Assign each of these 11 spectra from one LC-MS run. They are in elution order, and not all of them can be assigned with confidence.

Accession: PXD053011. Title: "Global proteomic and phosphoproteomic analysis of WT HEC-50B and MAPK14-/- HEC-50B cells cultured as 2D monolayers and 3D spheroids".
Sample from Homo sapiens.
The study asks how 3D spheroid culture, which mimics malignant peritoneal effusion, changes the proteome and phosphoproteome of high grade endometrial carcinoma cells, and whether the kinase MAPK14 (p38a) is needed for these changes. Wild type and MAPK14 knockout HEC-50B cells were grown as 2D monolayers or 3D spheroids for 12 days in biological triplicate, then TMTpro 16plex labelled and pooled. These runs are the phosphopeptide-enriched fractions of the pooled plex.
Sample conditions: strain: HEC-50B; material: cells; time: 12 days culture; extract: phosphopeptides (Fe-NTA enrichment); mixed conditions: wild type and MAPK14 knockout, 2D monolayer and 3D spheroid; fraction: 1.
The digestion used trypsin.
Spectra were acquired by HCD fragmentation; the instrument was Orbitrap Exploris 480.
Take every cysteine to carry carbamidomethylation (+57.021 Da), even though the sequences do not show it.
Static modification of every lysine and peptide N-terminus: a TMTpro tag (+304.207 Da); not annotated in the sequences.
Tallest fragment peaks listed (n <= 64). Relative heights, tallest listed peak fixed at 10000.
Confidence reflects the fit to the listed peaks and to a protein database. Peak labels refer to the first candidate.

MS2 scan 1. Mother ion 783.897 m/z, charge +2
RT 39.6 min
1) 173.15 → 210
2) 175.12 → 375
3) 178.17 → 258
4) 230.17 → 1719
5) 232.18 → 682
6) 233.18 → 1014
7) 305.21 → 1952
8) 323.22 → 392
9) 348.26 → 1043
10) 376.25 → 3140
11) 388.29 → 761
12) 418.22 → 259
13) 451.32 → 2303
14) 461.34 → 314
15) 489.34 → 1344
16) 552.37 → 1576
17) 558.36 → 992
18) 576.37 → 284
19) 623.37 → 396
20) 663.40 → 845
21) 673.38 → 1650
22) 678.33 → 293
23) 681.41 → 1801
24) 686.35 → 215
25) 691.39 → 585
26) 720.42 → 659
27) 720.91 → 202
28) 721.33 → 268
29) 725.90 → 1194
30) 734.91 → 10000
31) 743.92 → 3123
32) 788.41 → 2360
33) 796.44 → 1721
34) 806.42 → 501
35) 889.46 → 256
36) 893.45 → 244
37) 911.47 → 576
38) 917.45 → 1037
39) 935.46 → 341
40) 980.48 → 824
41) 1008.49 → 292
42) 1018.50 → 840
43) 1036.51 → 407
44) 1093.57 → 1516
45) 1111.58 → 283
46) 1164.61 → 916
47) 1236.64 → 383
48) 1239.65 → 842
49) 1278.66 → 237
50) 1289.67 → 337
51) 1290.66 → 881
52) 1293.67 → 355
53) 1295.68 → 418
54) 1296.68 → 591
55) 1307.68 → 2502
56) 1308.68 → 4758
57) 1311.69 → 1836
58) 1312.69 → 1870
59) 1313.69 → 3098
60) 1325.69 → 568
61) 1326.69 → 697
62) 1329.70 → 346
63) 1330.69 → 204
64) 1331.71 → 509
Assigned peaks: 451.32 = y1+ +K; 552.37 = y2+ +T; 681.41 = y3+ +E; 796.44 = y4+ +D; 911.47 = y5+ +D; 376.25 = b1+ +A; 489.34 = b2+ +L; 663.40 = y3-H2O+; 893.45 = y5-H2O+; 980.48 = y6-H3PO4+; 1093.57 = y7-H3PO4+; 558.36 = b3-H3PO4+; 673.38 = b4-H3PO4+; 788.41 = b5-H3PO4+; 917.45 = b6-H3PO4+; 1018.50 = b7-H3PO4+; 348.26 = a1+; 461.34 = a2+; 734.91 = precursor-H3PO4++; 305.21 = intact tag
Putative IDs: {"ALS[+79.9663]DDETK": "firm"}

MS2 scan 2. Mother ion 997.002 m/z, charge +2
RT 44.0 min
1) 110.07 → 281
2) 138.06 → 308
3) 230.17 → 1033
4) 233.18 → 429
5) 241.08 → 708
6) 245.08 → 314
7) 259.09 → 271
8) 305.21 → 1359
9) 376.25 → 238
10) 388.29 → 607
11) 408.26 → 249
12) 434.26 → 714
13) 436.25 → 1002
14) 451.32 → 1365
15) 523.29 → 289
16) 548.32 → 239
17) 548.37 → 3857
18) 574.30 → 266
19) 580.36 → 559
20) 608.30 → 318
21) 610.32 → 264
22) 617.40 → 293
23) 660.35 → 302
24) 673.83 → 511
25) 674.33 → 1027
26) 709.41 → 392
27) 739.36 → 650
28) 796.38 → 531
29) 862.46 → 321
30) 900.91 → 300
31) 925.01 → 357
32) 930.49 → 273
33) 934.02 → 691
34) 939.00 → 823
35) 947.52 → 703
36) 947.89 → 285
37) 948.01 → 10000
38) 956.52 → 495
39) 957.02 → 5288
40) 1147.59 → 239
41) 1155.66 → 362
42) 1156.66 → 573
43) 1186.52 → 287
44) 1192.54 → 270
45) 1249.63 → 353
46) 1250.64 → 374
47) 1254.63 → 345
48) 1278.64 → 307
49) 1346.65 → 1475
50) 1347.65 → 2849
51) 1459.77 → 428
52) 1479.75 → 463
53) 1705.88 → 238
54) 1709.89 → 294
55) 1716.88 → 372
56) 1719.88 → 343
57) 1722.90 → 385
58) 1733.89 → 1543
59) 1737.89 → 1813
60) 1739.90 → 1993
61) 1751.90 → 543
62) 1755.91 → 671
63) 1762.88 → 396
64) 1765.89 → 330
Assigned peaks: 451.32 = y1+ +K; 548.37 = y2+ +P; 436.25 = b1+ +M; 523.29 = b2+ +S; 610.32 = b3+ +S; 739.36 = b4+ +E; 796.38 = b5+ +G; 617.40 = y3-H3PO4+; 1155.66 = y8-H3PO4+; 1346.65 = b10-H3PO4+; 673.83 = b10-H3PO4++; 408.26 = a1+; 947.52 = precursor-H3PO4++; 305.21 = intact tag; 674.33 = b10-H3PO4++ isotope; 948.01 = precursor-H3PO4++ isotope; 1156.66 = y8-H3PO4+ isotope; 1347.65 = b10-H3PO4+ isotope
Putative IDs: {"MSSEGPPRMS[+79.9663]PK picked at isotope +1": "firm"}

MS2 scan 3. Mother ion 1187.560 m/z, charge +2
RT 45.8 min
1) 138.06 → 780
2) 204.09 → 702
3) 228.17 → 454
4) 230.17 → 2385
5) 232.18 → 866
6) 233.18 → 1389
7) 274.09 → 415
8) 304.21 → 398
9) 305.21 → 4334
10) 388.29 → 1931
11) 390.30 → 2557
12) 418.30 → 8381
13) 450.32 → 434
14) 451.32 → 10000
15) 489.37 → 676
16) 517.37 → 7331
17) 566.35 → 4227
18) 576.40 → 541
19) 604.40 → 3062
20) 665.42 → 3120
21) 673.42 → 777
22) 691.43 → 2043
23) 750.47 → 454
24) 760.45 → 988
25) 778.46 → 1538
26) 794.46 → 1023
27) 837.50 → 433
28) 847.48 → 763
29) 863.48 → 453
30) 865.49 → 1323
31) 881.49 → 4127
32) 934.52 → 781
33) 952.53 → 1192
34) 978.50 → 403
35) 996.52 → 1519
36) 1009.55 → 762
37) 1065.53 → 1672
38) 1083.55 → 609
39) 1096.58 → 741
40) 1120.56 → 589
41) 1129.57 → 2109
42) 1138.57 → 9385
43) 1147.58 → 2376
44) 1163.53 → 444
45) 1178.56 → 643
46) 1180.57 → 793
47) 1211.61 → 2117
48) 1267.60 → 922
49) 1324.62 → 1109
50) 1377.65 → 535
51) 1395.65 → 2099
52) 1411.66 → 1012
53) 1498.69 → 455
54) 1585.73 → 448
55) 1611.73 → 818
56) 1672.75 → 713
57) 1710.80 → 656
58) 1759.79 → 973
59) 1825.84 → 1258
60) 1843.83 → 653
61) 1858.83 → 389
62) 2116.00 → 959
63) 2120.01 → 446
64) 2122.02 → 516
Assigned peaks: 451.32 = y1+ +K; 566.35 = y2+ +D; 665.42 = y3+ +V; 794.46 = y4+ +E; 881.49 = y5+ +S; 996.52 = y6+ +D; 418.30 = b1+ +L; 517.37 = b2+ +V; 604.40 = b3+ +S; 691.43 = b4+ +S; 778.46 = b5+ +S; 865.49 = b6+ +S; 952.53 = b7+ +S; 1009.55 = b8+ +G; 1096.58 = b9+ +S; 1211.61 = b10+ +D; 863.48 = y5-H2O+; 978.50 = y6-H2O+; 1065.53 = y7-H3PO4+; 1180.57 = y8-H3PO4+; 1267.60 = y9-H3PO4+; 1324.62 = y10-H3PO4+; 1411.66 = y11-H3PO4+; 1498.69 = y12-H3PO4+; 1585.73 = y13-H3PO4+; 1672.75 = y14-H3PO4+; 1759.79 = y15-H3PO4+; 673.42 = b4-H2O+; 760.45 = b5-H2O+; 847.48 = b6-H2O+; 934.52 = b7-H2O+; 1395.65 = b12-H3PO4+; 1611.73 = b14-H3PO4+; 1710.80 = b15-H3PO4+; 1825.84 = b16-H3PO4+; 390.30 = a1+; 489.37 = a2+; 576.40 = a3+; 750.47 = a5+; 837.50 = a6+; 1138.57 = precursor-H3PO4++; 1178.56 = precursor-H2O++; 305.21 = intact tag
Putative IDs: {"LVSSSSSGSDS[+79.9663]DSEVDK": "firm"}

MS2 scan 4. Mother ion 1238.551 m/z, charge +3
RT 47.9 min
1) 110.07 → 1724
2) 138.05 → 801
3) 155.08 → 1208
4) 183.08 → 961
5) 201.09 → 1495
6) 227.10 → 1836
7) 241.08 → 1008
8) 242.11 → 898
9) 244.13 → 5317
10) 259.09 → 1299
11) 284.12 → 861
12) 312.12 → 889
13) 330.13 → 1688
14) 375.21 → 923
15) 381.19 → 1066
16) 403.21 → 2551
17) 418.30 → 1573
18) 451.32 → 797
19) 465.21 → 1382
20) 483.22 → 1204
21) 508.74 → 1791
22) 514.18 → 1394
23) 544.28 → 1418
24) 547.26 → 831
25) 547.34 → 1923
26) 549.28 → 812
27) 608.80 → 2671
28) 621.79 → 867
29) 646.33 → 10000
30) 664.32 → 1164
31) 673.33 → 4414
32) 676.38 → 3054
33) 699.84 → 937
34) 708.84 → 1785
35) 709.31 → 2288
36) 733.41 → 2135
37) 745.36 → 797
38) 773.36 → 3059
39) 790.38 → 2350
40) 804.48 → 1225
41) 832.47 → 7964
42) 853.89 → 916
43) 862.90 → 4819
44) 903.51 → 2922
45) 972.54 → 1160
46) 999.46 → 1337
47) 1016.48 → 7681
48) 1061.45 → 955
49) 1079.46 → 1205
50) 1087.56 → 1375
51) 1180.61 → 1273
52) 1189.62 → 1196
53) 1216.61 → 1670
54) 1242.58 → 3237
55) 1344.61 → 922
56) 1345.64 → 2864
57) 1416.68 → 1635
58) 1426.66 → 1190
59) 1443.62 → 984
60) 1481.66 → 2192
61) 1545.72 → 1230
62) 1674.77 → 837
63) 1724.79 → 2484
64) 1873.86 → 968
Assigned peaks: no assignments
Putative IDs: none found

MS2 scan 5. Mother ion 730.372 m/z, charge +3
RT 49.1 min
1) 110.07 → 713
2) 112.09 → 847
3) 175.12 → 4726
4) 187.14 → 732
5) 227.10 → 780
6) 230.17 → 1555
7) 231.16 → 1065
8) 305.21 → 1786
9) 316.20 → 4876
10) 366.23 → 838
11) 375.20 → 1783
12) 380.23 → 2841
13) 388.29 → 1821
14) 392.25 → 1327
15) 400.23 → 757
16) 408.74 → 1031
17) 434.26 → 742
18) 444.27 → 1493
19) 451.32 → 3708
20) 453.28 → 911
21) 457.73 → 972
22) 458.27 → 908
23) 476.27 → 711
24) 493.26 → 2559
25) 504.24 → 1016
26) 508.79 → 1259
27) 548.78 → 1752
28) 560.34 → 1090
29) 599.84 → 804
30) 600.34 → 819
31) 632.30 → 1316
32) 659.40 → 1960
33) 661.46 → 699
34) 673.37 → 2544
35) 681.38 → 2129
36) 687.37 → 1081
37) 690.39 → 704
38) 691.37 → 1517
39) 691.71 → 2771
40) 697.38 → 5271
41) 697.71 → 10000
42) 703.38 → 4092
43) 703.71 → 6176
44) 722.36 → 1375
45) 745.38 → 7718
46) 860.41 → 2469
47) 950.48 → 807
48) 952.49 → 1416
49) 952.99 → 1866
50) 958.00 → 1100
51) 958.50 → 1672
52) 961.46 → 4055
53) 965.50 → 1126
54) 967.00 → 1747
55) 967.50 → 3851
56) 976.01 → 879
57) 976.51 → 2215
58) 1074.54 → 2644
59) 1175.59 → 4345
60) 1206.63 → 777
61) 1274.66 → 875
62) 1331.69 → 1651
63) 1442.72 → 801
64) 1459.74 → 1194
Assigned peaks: 175.12 = y1+ +R; 375.20 = y3+ +AE; 504.24 = y4+ +E; 632.30 = y5+ +Q; 745.38 = y6+ +L; 860.41 = y7+ +D; 961.46 = y8+ +T; 1074.54 = y9+ +L; 1175.59 = y10+ +T; 1274.66 = y11+ +V; 1331.69 = y12+ +G; 1459.74 = y13+ +Q; 231.16 = b1++ +R; 457.73 = b5++; 722.36 = b10++; 1442.72 = y13-NH3+; 316.20 = b3-H3PO4++; 380.23 = b4-H3PO4++; 408.74 = b5-H3PO4++; 458.27 = b6-H3PO4++; 508.79 = b7-H3PO4++; 548.78 = b7-H2O++; 673.37 = b10-H3PO4++; 697.38 = precursor-H3PO4+++; 112.09 = Imm-R-NH3; 305.21 = intact tag; 697.71 = precursor-H3PO4+++ isotope
Putative IDs: {"RST[+79.9663]QGVTLTDLQEAER picked at isotope +1": "fair", "RS[+79.9663]TQGVTLTDLQEAER picked at isotope +1": "speculative"}
The site of the modification is ambiguous.

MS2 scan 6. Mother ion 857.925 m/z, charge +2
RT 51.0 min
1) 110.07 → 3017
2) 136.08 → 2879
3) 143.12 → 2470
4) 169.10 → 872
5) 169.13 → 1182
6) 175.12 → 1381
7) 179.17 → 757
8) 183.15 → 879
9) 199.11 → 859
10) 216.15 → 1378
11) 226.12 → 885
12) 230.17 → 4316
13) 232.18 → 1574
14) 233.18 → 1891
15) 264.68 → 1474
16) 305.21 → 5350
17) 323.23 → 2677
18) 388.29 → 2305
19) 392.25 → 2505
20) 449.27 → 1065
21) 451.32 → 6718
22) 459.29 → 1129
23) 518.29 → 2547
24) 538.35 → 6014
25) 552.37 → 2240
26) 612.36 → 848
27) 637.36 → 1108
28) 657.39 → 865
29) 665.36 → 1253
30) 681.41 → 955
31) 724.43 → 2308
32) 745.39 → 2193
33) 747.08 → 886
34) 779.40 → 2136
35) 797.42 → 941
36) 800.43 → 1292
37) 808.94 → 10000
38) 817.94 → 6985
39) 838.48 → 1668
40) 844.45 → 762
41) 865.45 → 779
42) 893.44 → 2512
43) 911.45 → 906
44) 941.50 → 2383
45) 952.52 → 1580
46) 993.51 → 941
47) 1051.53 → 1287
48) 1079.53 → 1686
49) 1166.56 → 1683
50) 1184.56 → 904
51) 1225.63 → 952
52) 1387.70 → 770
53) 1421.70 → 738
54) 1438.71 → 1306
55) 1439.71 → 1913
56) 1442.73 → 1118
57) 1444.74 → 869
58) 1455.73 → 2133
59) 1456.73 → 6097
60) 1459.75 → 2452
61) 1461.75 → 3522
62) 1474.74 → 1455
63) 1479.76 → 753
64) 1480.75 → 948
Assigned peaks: 451.32 = y1+ +K; 538.35 = y2+ +S; 724.43 = y3+ +W; 838.48 = y4+ +N; 952.52 = y5+ +N; 392.25 = b1+ +S; 449.27 = b2+ +G; 1225.63 = y8-H3PO4+; 518.29 = b3-H3PO4+; 665.36 = b4-H3PO4+; 779.40 = b5-H3PO4+; 893.44 = b6-H3PO4+; 1079.53 = b7-H3PO4+; 1166.56 = b8-H3PO4+; 808.94 = precursor-H3PO4++; 305.21 = intact tag
Putative IDs: {"SGS[+79.9663]FNNWSK": "firm"}

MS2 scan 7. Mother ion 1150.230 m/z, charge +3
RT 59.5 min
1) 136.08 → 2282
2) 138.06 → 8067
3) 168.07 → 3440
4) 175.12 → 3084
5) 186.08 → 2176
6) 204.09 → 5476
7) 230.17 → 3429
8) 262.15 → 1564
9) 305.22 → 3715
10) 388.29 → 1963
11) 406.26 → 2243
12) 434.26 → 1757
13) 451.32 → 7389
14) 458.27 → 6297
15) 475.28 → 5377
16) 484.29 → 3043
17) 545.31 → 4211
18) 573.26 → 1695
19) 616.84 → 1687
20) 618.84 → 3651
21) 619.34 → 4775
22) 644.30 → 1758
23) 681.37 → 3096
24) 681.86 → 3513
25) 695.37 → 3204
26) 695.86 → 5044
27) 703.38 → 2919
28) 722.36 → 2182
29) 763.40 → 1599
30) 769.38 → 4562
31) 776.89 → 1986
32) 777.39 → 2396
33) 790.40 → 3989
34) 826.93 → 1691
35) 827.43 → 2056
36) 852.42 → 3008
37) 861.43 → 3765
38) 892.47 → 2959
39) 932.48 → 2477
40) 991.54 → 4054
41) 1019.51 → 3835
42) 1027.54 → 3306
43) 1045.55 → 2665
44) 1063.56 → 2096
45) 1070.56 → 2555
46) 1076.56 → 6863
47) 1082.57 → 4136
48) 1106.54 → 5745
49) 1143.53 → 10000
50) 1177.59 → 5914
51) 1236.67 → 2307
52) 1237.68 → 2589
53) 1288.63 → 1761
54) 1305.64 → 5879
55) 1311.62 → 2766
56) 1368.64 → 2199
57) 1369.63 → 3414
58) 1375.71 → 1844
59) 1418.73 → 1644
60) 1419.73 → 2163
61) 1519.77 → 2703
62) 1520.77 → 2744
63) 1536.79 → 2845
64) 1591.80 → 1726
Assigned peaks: 175.12 = y1+ +R; 262.15 = y2+ +S; 458.27 = y4+ +PV; 545.31 = y5+ +S; 703.38 = y7+ +SA; 790.40 = y8+ +S; 861.43 = y9+ +A; 932.48 = y10+ +A; 1019.51 = y11+ +S; 1106.54 = y12+ +S; 1177.59 = y13+ +A; 1305.64 = y14+ +Q; 1418.73 = y15+ +L; 1519.77 = y16+ +T; 406.26 = b1+ +T; 573.26 = b2+ +S[+79.9663]; 769.38 = b4+ +PV; 1143.53 = b8+; 1311.62 = b10+ +PA; 1368.64 = b11+ +G; 1288.63 = y14-NH3+; 475.28 = b2-H3PO4+; 852.42 = b5-H2O+; 1045.55 = b8-H3PO4+; 136.08 = Imm-Y; 305.22 = intact tag; 1419.73 = y15+ isotope; 1520.77 = y16+ isotope
Putative IDs: {"TS[+79.9663]PVTASDPAGPSYAAATLQASSAASSASPVSR picked at isotope +1": "firm"}

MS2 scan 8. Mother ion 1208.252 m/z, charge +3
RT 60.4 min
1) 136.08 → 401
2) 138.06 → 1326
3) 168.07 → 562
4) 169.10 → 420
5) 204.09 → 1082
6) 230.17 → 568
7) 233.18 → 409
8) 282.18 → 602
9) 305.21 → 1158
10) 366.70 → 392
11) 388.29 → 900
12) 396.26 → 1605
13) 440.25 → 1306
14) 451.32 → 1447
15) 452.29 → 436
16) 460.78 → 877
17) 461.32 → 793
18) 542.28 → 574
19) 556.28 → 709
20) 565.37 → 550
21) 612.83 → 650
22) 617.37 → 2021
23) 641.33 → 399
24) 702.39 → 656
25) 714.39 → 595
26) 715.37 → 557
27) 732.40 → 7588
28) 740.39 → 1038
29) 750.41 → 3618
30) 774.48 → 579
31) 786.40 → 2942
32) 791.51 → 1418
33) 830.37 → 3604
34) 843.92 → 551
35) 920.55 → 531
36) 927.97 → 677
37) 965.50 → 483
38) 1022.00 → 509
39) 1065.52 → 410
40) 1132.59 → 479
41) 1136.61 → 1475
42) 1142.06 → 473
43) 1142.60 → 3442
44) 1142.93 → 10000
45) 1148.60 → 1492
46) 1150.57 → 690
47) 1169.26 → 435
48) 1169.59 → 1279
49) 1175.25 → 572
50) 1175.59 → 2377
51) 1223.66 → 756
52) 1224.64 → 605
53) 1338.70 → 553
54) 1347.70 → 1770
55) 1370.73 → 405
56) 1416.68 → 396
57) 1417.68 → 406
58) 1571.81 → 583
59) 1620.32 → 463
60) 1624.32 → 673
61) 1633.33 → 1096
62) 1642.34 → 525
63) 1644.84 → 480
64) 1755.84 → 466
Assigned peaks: 451.32 = y1+ +K; 791.51 = y4+ +PSR; 396.26 = y4++; 920.55 = y5+ +E; 460.78 = y5++; 1223.66 = y8+ +SSE; 1370.73 = y9+ +F; 1571.81 = y11+ +SN; 786.40 = y11++; 843.92 = y12++ +D; 461.32 = b1+ +R; 830.37 = b4+ +SS[+79.9663]D; 556.28 = b7++ +PAL; 1224.64 = b8+ +I; 612.83 = b8++; 641.33 = b9++ +G; 774.48 = y4-NH3+; 1755.84 = y13-H3PO4+; 927.97 = y14-H3PO4++; 1022.00 = y16-H3PO4++; 1065.52 = y17-H3PO4++; 1150.57 = y19-H3PO4++; 1347.70 = y23-H3PO4++; 617.37 = b3-H3PO4+; 732.40 = b4-H3PO4+; 366.70 = b4-H3PO4++; 1175.25 = precursor-H3PO4+++; 169.10 = internal PA; 282.18 = internal PAL; 452.29 = internal PALIG; 565.37 = internal PALIGL; 305.21 = intact tag; 1175.59 = precursor-H3PO4+++ isotope
Putative IDs: {"RSS[+79.9663]DPALIGLSTSVS[+79.9663]DSNFSSEEPSRK picked at isotope +1": "tentative", "RS[+79.9663]SDPALIGLSTSVS[+79.9663]DSNFSSEEPSRK picked at isotope +1": "tentative", "RSS[+79.9663]DPALIGLSTS[+79.9663]VSDSNFSSEEPSRK picked at isotope +1": "speculative", "RS[+79.9663]SDPALIGLSTS[+79.9663]VSDSNFSSEEPSRK picked at isotope +1": "speculative"}
The site of the modification is ambiguous.

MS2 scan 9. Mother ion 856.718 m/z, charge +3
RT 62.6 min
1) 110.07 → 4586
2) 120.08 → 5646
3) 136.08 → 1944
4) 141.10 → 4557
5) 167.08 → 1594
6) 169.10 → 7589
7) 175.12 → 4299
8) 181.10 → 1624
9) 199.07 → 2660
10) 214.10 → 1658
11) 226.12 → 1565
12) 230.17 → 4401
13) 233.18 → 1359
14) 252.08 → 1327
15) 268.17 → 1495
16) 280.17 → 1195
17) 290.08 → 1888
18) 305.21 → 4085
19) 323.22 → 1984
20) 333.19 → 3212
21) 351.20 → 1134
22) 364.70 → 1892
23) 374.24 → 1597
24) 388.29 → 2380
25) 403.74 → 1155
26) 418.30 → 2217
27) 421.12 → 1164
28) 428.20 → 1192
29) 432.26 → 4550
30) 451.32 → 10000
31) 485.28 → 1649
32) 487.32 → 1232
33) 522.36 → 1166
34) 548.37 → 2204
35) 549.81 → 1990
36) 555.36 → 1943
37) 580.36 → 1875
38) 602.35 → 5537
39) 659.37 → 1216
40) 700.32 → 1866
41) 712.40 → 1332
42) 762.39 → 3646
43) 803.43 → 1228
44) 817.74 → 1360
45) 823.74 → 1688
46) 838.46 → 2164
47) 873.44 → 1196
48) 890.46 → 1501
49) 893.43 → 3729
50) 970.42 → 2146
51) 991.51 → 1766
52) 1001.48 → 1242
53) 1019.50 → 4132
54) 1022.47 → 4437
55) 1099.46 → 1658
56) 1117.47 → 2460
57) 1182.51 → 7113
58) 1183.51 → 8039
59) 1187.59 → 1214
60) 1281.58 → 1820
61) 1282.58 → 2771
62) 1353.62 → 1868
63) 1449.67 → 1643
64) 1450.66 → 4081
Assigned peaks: 175.12 = y1+ +R; 333.19 = y3+ +GT; 432.26 = y4+ +V; 602.35 = y6+ +GI; 762.39 = y7+ +C; 893.43 = y8+ +M; 1022.47 = y9+ +E; 1182.51 = y10+ +C; 1281.58 = y11+ +V; 1449.67 = y13+ +PA; 700.32 = b3+ +S[+79.9663]LD; 1117.47 = b8+; 487.32 = b2-H3PO4+; 659.37 = b4-H3PO4+; 803.43 = b6-H3PO4+; 890.46 = b7-H3PO4+; 970.42 = b7-H2O+; 1019.50 = b8-H3PO4+; 1099.46 = b8-H2O+; 1187.59 = b10-H3PO4+; 268.17 = internal PAV; 421.12 = internal CEM; 428.20 = internal PAVC; 305.21 = intact tag; 1183.51 = y10+ isotope; 1282.58 = y11+ isotope; 1450.66 = y13+ isotope
Putative IDs: {"S[+79.9663]LDGSGSEPAVCEMCGIVGTR picked at isotope +2": "firm"}

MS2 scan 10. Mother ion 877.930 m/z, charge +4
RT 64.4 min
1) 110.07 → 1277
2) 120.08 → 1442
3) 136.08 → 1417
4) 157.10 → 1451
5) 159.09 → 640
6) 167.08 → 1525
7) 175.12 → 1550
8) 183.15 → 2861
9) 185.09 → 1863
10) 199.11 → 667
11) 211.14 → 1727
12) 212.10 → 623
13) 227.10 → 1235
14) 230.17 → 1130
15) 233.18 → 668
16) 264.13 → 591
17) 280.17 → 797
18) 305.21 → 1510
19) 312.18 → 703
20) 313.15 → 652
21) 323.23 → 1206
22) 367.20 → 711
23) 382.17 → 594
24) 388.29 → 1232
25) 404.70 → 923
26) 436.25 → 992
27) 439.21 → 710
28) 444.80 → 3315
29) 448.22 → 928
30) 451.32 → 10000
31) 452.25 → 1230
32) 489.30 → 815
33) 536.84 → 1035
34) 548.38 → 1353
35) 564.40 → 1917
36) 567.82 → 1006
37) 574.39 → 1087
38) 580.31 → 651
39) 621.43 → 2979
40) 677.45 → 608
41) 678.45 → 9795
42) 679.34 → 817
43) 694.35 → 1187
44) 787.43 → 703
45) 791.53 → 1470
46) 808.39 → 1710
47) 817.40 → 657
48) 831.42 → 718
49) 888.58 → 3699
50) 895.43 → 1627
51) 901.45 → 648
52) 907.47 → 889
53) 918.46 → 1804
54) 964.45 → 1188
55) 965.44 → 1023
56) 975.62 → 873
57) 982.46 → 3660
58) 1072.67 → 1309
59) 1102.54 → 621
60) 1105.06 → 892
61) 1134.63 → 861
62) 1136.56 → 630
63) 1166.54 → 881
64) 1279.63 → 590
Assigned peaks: no assignments
Putative IDs: unidentified

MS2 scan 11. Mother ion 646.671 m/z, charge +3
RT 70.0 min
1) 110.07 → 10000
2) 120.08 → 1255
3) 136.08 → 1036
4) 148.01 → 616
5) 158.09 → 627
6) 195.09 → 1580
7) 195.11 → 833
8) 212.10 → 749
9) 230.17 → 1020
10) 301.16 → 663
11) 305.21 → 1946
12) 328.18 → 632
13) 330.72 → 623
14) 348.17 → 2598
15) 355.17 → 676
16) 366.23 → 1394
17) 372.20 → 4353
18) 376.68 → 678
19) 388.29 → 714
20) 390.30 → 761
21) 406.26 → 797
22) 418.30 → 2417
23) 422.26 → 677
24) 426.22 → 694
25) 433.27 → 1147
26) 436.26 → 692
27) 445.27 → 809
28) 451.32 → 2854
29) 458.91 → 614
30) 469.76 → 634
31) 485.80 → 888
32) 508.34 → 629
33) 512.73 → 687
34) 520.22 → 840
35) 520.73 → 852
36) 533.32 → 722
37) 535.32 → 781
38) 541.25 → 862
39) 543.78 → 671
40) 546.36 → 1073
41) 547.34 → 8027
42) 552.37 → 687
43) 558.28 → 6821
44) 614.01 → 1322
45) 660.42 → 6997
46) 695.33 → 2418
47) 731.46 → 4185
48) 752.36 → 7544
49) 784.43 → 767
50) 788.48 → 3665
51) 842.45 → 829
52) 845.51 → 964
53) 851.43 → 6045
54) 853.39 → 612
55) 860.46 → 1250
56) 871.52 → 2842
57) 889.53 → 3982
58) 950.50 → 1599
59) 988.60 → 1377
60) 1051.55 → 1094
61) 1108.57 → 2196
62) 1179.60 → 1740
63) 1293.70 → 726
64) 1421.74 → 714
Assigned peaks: 418.30 = b1+ +L; 547.34 = b2+ +E; 660.42 = b3+ +I; 731.46 = b4+ +A; 788.48 = b5+ +G; 889.53 = b6+ +T; 988.60 = b7+ +V; 158.09 = y1-NH3+; 301.16 = y3-H3PO4+; 372.20 = y4-H3PO4+; 558.28 = y5-H3PO4+; 695.33 = y6-H3PO4+; 348.17 = y6-H3PO4++; 752.36 = y7-H3PO4+; 376.68 = y7-H3PO4++; 851.43 = y8-H3PO4+; 426.22 = y8-H3PO4++; 950.50 = y9-H3PO4+; 1051.55 = y10-H3PO4+; 1108.57 = y11-H3PO4+; 1179.60 = y12-H3PO4+; 871.52 = b6-H2O+; 390.30 = a1+; 195.09 = internal GH; 110.07 = Imm-H; 305.21 = intact tag
Putative IDs: {"LEIAGTVVGHWAGS[+79.9663]R picked at isotope +1": "firm"}